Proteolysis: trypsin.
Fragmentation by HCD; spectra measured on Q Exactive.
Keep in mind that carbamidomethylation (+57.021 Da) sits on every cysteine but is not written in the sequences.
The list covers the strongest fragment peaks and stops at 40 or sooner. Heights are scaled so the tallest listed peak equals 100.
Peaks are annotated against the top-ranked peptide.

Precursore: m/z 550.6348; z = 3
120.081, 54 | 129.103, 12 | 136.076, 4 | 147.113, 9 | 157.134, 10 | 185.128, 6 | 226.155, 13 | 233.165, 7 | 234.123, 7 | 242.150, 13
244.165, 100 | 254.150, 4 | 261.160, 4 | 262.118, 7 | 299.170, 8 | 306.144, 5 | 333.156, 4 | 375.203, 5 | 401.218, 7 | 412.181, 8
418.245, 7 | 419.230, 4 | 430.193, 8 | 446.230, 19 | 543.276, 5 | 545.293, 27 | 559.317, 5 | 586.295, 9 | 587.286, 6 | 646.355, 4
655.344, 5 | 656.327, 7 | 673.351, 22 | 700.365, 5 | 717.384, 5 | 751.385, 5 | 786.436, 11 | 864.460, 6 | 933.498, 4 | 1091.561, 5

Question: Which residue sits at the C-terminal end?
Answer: Lysine, written K.

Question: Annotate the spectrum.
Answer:
m/z 120.081: F immonium
m/z 129.103: y1-18
m/z 147.113: y1
m/z 157.134: a2
m/z 185.128: b2
m/z 226.155: y2-18
m/z 233.165: int. FI-28
m/z 234.123: int. NF-28
m/z 242.150: int. LQ
m/z 244.165: y2
m/z 261.160: int. FI
m/z 262.118: int. NF
m/z 299.170: b3
m/z 306.144: int. SAF
m/z 333.156: int. ANF
m/z 375.203: int. NFI
m/z 419.230: int. FISA
m/z 430.193: int. QVSD
m/z 446.230: y4
m/z 545.293: y5
m/z 559.317: b5
m/z 646.355: b6
m/z 655.344: y6-18
m/z 656.327: y6-17
m/z 673.351: y6
m/z 700.365: b7-17
m/z 717.384: b7
m/z 786.436: y7
m/z 864.460: b8
m/z 933.498: y8
m/z 1091.561: y10

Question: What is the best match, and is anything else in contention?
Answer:
1. LANFISAFLQVSDPK	99%